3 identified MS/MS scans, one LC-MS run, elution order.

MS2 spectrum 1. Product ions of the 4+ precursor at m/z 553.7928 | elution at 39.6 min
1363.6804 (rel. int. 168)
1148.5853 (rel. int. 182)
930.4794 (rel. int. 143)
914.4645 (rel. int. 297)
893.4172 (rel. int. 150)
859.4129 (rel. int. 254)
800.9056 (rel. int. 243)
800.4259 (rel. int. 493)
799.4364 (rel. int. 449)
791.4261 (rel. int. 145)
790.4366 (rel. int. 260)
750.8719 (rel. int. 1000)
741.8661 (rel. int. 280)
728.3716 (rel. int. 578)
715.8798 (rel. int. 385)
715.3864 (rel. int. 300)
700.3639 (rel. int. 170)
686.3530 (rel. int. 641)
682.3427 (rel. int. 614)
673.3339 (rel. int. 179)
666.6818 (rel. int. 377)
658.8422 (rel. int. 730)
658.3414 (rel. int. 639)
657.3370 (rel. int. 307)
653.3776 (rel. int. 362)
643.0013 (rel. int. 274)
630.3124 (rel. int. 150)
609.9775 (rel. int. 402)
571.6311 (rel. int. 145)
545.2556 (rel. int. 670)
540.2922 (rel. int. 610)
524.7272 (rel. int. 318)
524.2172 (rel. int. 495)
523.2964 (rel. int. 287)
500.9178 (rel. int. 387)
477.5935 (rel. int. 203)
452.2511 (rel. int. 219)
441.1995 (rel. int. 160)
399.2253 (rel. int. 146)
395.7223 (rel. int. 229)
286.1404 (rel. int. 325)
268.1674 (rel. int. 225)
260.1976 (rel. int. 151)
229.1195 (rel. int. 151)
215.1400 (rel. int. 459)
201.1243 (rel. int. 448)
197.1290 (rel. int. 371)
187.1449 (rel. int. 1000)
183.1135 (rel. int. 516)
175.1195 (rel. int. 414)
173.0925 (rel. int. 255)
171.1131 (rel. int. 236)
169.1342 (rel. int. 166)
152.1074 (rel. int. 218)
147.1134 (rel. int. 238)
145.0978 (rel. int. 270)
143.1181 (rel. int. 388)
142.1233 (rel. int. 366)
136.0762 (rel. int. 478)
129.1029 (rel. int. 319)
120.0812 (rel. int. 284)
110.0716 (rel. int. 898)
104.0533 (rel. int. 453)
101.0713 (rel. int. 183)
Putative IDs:
1) LTAVDLVHSQTGAEHLHIDR: 99%
Organism: Saccharomyces cerevisiae | Order not fixed by the main ion series: L6-V7, S9-Q10, T11-E14, H17-D19
Identified fragments:
1363.6804 (rel. int. 168) [y12]
1148.5853 (rel. int. 182) [y10]
930.4794 (rel. int. 143) [?]
914.4645 (rel. int. 297) [y16++]
893.4172 (rel. int. 150) [?]
859.4129 (rel. int. 254) [?]
800.9056 (rel. int. 243) [?]
800.4259 (rel. int. 493) [?]
799.4364 (rel. int. 449) [?]
791.4261 (rel. int. 145) [?]
790.4366 (rel. int. 260) [y6]
750.8719 (rel. int. 1000) [y13++]
741.8661 (rel. int. 280) [y13-H2O++]
728.3716 (rel. int. 578) [?]
715.8798 (rel. int. 385) [?]
715.3864 (rel. int. 300) [?]
700.3639 (rel. int. 170) [y19+++]
686.3530 (rel. int. 641) [?]
682.3427 (rel. int. 614) [y12++]
673.3339 (rel. int. 179) [y12-H2O++]
666.6818 (rel. int. 377) [y18+++]
658.8422 (rel. int. 730) [?]
658.3414 (rel. int. 639) [?]
657.3370 (rel. int. 307) [?]
653.3776 (rel. int. 362) [y5]
643.0013 (rel. int. 274) [y17+++]
630.3124 (rel. int. 150) [y11-NH3++]
609.9775 (rel. int. 402) [y16+++]
571.6311 (rel. int. 145) [y15+++]
545.2556 (rel. int. 670) [?]
540.2922 (rel. int. 610) [y4]
524.7272 (rel. int. 318) [?]
524.2172 (rel. int. 495) [?]
523.2964 (rel. int. 287) [?]
500.9178 (rel. int. 387) [y13+++]
477.5935 (rel. int. 203) [?]
452.2511 (rel. int. 219) [?]
441.1995 (rel. int. 160) [?]
399.2253 (rel. int. 146) [int. AVDL]
395.7223 (rel. int. 229) [y6++]
286.1404 (rel. int. 325) [int. AVD]
268.1674 (rel. int. 225) [b3-H2O]
260.1976 (rel. int. 151) [?]
229.1195 (rel. int. 151) [int. DL]
215.1400 (rel. int. 459) [b2]
201.1243 (rel. int. 448) [int. DL-CO]
197.1290 (rel. int. 371) [b2-H2O]
187.1449 (rel. int. 1000) [a2]
183.1135 (rel. int. 516) [?]
175.1195 (rel. int. 414) [y1]
173.0925 (rel. int. 255) [int. TA]
171.1131 (rel. int. 236) [int. AV]
169.1342 (rel. int. 166) [?]
152.1074 (rel. int. 218) [?]
147.1134 (rel. int. 238) [?]
145.0978 (rel. int. 270) [int. TA-CO]
143.1181 (rel. int. 388) [int. AV-CO]
142.1233 (rel. int. 366) [?]
136.0762 (rel. int. 478) [?]
129.1029 (rel. int. 319) [?]
120.0812 (rel. int. 284) [?]
110.0716 (rel. int. 898) [H immonium]
104.0533 (rel. int. 453) [?]
101.0713 (rel. int. 183) [Q immonium]

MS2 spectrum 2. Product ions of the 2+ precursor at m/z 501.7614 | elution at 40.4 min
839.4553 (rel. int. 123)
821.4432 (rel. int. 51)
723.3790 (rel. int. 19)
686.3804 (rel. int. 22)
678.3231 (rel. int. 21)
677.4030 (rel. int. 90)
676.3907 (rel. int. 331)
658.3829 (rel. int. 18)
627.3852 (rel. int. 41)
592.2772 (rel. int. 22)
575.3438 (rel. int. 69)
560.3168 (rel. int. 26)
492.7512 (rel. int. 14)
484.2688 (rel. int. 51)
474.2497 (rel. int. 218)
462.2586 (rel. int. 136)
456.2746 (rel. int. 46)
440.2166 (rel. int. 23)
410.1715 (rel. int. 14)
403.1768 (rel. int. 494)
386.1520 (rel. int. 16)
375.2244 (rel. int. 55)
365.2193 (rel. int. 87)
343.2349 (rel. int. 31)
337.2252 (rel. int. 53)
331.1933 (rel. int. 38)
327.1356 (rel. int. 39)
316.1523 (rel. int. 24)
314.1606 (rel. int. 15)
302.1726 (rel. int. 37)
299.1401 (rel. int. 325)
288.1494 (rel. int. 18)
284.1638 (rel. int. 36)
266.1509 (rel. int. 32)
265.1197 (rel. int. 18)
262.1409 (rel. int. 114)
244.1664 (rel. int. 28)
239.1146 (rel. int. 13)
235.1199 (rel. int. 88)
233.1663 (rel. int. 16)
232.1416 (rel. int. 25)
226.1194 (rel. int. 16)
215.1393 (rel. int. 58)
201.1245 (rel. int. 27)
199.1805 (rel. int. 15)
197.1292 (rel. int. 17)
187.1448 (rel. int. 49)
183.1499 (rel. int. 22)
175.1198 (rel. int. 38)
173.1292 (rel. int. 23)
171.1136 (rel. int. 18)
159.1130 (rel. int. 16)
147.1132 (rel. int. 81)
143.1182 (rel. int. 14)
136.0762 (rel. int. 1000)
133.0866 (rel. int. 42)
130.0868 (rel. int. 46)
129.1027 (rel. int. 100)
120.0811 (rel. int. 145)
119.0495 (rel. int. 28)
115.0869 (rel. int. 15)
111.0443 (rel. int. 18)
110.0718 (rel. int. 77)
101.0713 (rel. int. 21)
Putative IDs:
1) YYTLSLDK: 99%
Organism: Saccharomyces cerevisiae | Order not fixed by the main ion series: none
Identified fragments:
839.4553 (rel. int. 123) [y7]
821.4432 (rel. int. 51) [y7-H2O]
723.3790 (rel. int. 19) [b6-H2O]
686.3804 (rel. int. 22) [?]
678.3231 (rel. int. 21) [?]
677.4030 (rel. int. 90) [?]
676.3907 (rel. int. 331) [y6]
658.3829 (rel. int. 18) [y6-H2O]
627.3852 (rel. int. 41) [?]
592.2772 (rel. int. 22) [?]
575.3438 (rel. int. 69) [y5]
560.3168 (rel. int. 26) [?]
492.7512 (rel. int. 14) [?]
484.2688 (rel. int. 51) [?]
474.2497 (rel. int. 218) [?]
462.2586 (rel. int. 136) [y4]
456.2746 (rel. int. 46) [?]
440.2166 (rel. int. 23) [?]
410.1715 (rel. int. 14) [b3-H2O]
403.1768 (rel. int. 494) [?]
386.1520 (rel. int. 16) [?]
375.2244 (rel. int. 55) [y3]
365.2193 (rel. int. 87) [?]
343.2349 (rel. int. 31) [?]
337.2252 (rel. int. 53) [?]
331.1933 (rel. int. 38) [?]
327.1356 (rel. int. 39) [b2]
316.1523 (rel. int. 24) [int. SLD]
314.1606 (rel. int. 15) [?]
302.1726 (rel. int. 37) [int. TLS]
299.1401 (rel. int. 325) [a2]
288.1494 (rel. int. 18) [?]
284.1638 (rel. int. 36) [int. TLS-H2O]
266.1509 (rel. int. 32) [?]
265.1197 (rel. int. 18) [int. YT]
262.1409 (rel. int. 114) [y2]
244.1664 (rel. int. 28) [?]
239.1146 (rel. int. 13) [?]
235.1199 (rel. int. 88) [?]
233.1663 (rel. int. 16) [?]
232.1416 (rel. int. 25) [?]
226.1194 (rel. int. 16) [?]
215.1393 (rel. int. 58) [int. TL]
201.1245 (rel. int. 27) [int. LS]
199.1805 (rel. int. 15) [?]
197.1292 (rel. int. 17) [int. TL-H2O]
187.1448 (rel. int. 49) [int. TL-CO]
183.1499 (rel. int. 22) [?]
175.1198 (rel. int. 38) [?]
173.1292 (rel. int. 23) [int. LS-CO]
171.1136 (rel. int. 18) [?]
159.1130 (rel. int. 16) [?]
147.1132 (rel. int. 81) [y1]
143.1182 (rel. int. 14) [?]
136.0762 (rel. int. 1000) [Y immonium]
133.0866 (rel. int. 42) [?]
130.0868 (rel. int. 46) [y1-NH3]
129.1027 (rel. int. 100) [y1-H2O]
120.0811 (rel. int. 145) [?]
119.0495 (rel. int. 28) [?]
115.0869 (rel. int. 15) [?]
111.0443 (rel. int. 18) [?]
110.0718 (rel. int. 77) [?]
101.0713 (rel. int. 21) [?]

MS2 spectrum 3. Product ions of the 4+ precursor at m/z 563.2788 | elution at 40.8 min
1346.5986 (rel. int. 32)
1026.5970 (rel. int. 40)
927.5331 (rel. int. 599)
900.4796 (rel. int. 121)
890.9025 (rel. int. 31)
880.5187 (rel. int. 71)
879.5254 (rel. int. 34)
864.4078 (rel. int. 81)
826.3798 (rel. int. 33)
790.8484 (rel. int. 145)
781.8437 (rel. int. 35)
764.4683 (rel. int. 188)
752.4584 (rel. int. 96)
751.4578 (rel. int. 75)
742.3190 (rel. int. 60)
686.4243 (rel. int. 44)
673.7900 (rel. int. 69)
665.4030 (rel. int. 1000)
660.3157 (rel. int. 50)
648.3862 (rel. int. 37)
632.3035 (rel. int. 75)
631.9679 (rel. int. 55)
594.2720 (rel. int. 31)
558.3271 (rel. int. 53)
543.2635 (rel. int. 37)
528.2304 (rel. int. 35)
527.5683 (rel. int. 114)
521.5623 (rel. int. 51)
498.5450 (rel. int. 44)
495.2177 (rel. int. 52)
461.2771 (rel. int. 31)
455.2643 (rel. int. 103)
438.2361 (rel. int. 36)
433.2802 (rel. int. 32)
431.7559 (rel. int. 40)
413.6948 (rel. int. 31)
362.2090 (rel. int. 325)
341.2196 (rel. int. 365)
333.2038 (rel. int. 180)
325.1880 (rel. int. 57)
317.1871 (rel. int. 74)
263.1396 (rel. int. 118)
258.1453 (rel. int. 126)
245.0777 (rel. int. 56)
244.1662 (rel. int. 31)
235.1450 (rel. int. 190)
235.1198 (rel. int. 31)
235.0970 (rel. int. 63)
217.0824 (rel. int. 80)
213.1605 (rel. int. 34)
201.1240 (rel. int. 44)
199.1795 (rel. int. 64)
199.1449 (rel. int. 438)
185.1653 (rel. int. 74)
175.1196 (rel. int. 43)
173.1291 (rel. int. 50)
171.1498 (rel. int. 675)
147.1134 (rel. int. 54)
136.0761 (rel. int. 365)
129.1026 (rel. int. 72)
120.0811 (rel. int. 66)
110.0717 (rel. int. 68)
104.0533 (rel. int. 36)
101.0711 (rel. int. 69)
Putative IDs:
1) SGLVLSLPHGYDGQGPEHSSGR: 90%
Organism: Saccharomyces cerevisiae | Order not fixed by the main ion series: S1-L3, S6-L7, G10-Q14, G15-E17, H18-G21
Identified fragments:
1346.5986 (rel. int. 32) [?]
1026.5970 (rel. int. 40) [?]
927.5331 (rel. int. 599) [?]
900.4796 (rel. int. 121) [?]
890.9025 (rel. int. 31) [y17++]
880.5187 (rel. int. 71) [?]
879.5254 (rel. int. 34) [?]
864.4078 (rel. int. 81) [?]
826.3798 (rel. int. 33) [y8]
790.8484 (rel. int. 145) [y15++]
781.8437 (rel. int. 35) [y15-H2O++]
764.4683 (rel. int. 188) [?]
752.4584 (rel. int. 96) [?]
751.4578 (rel. int. 75) [?]
742.3190 (rel. int. 60) [y14++]
686.4243 (rel. int. 44) [?]
673.7900 (rel. int. 69) [y13++]
665.4030 (rel. int. 1000) [?]
660.3157 (rel. int. 50) [?]
648.3862 (rel. int. 37) [?]
632.3035 (rel. int. 75) [y18+++ isotope]
631.9679 (rel. int. 55) [y18+++]
594.2720 (rel. int. 31) [y17+++]
558.3271 (rel. int. 53) [?]
543.2635 (rel. int. 37) [y5]
528.2304 (rel. int. 35) [?]
527.5683 (rel. int. 114) [y15+++]
521.5623 (rel. int. 51) [?]
498.5450 (rel. int. 44) [?]
495.2177 (rel. int. 52) [y14+++]
461.2771 (rel. int. 31) [?]
455.2643 (rel. int. 103) [?]
438.2361 (rel. int. 36) [?]
433.2802 (rel. int. 32) [?]
431.7559 (rel. int. 40) [?]
413.6948 (rel. int. 31) [y8++]
362.2090 (rel. int. 325) [?]
341.2196 (rel. int. 365) [?]
333.2038 (rel. int. 180) [?]
325.1880 (rel. int. 57) [?]
317.1871 (rel. int. 74) [?]
263.1396 (rel. int. 118) [?]
258.1453 (rel. int. 126) [b3]
245.0777 (rel. int. 56) [?]
244.1662 (rel. int. 31) [?]
235.1450 (rel. int. 190) [?]
235.1198 (rel. int. 31) [?]
235.0970 (rel. int. 63) [?]
217.0824 (rel. int. 80) [?]
213.1605 (rel. int. 34) [?]
201.1240 (rel. int. 44) [?]
199.1795 (rel. int. 64) [?]
199.1449 (rel. int. 438) [?]
185.1653 (rel. int. 74) [?]
175.1196 (rel. int. 43) [y1]
173.1291 (rel. int. 50) [?]
171.1498 (rel. int. 675) [?]
147.1134 (rel. int. 54) [?]
136.0761 (rel. int. 365) [Y immonium]
129.1026 (rel. int. 72) [?]
120.0811 (rel. int. 66) [?]
110.0717 (rel. int. 68) [H immonium]
104.0533 (rel. int. 36) [?]
101.0711 (rel. int. 69) [Q immonium]
Probably mixed in: VVYVPINPPK [z=2] - y1 at 147.1134; b2 at 199.1449; y2 at 244.1662; y3 at 341.2196; b3 at 362.2090; y4 at 455.2643; b4 at 461.2771; b5 at 558.3271; y6 at 665.4030; y7 at 764.4683; y8 at 927.5331; y9 at 1026.5970

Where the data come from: The sample is from Saccharomyces cerevisiae. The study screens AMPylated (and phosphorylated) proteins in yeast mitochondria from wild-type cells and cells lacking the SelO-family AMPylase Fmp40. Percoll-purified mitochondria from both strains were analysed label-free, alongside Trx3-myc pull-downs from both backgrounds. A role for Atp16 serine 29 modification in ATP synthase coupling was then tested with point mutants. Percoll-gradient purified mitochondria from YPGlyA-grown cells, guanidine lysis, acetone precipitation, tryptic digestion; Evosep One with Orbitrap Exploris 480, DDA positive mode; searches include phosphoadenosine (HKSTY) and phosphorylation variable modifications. Conditions of this sample: material: mitochondria; method: Orbitrap Exploris 480, DDA positive mode. Protein cleavage by trypsin.